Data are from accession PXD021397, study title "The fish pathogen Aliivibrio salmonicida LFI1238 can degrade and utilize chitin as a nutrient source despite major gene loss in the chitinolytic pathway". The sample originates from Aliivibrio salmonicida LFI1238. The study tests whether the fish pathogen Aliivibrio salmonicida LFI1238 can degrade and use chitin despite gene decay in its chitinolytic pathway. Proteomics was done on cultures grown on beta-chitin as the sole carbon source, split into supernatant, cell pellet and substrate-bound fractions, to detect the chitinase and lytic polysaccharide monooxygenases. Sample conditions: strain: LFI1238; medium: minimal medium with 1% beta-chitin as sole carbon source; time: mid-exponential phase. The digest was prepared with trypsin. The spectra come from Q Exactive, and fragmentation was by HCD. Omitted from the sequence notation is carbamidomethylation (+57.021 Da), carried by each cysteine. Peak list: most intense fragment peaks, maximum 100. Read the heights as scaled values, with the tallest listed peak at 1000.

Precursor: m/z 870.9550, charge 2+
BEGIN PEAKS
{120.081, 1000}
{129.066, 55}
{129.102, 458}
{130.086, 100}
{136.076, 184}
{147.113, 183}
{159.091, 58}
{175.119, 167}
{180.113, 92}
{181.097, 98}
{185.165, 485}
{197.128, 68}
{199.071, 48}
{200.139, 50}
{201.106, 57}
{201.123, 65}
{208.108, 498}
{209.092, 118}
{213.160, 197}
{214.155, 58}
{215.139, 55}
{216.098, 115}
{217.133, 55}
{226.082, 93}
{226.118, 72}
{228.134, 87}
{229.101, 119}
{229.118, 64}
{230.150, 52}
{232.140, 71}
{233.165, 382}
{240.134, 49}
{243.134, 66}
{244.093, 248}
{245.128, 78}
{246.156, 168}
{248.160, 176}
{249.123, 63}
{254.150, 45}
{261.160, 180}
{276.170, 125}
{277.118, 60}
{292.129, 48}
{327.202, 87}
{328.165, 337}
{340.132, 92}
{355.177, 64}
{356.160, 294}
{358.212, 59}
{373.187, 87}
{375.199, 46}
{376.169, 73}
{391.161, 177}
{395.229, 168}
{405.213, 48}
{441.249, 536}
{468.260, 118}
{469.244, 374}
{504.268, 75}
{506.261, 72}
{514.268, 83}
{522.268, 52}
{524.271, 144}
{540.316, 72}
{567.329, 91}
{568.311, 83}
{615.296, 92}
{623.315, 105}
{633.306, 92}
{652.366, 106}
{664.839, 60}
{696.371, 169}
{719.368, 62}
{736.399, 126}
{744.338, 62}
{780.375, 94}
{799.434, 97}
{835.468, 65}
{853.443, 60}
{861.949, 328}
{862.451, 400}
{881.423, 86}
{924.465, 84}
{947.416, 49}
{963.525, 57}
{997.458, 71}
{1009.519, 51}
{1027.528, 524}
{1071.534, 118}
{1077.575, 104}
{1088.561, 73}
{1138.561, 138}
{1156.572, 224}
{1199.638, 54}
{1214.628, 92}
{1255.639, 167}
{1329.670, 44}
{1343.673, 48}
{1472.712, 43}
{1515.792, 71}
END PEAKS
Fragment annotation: 120.081 [immonium F], 129.102 [y1-H2O], 130.086 [y1-NH3], 147.113 [y1], 201.106 [int. PM-CO], 201.123 [int. VE-CO], 208.108 [b2-H2O], 209.092 [b2-NH3], 217.133 [int. PF-CO], 226.118 [b2], 229.101 [int. PM], 229.118 [int. VE], 230.150 [y2-H2O], 233.165 [int. FL-CO], 245.128 [int. PF], 248.160 [y2], 249.123 [int. FT], 261.160 [int. FL], 276.170 [int. FK], 277.118 [int. EF], 355.177 [b3-H2O], 356.160 [b3-NH3], 358.212 [int. PFL], 373.187 [b3], 376.169 [int. PMF], 395.229 [y3], 405.213 [int. FKE], 468.260 [b4-H2O], 469.244 [b4-NH3], 504.268 [int. PMFK], 506.261 [y4-H2O], 514.268 [y8²⁺], 524.271 [y4], 567.329 [b5-H2O], 568.311 [b5-NH3], 633.306 [int. PMFKE], 652.366 [y5], 664.839 [b11-H2O²⁺], 696.371 [b6-H2O], 780.375 [int. PMFKEF], 799.434 [y6], 861.949 [prec-H2O²⁺], 862.451 [prec-H2O²⁺ iso1], 924.465 [b8-H2O], 1009.519 [y8-H2O], 1027.528 [y8], 1071.534 [b9-H2O], 1138.561 [y9-H2O], 1156.572 [y9], 1199.638 [b10-H2O], 1255.639 [y10], 1515.792 [y12]
Putative peptide: QPFLVEPMFKEFTK 99%
Molecular formula: C84H125N17O21S
Theoretical neutral mass: 1739.8957 Da
Mass error: -0.1 ppm
Bond coverage: 11 of 13
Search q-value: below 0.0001
Organism: Aliivibrio salmonicida
Further peaks fit a co-eluting peptide: VINEFIEYQEEHNQVLTFEAR/3 at m/z 870.09, with 175.119 [y1], 213.160 [b2], 246.156 [y2], 327.202 [b3], 375.199 [y3], 522.268 [y4], 623.315 [y5], 736.399 [y6], 835.468 [y7], 963.525 [y8], 1077.575 [y9], 1214.628 [y10], 1343.673 [y11], 1472.712 [y12]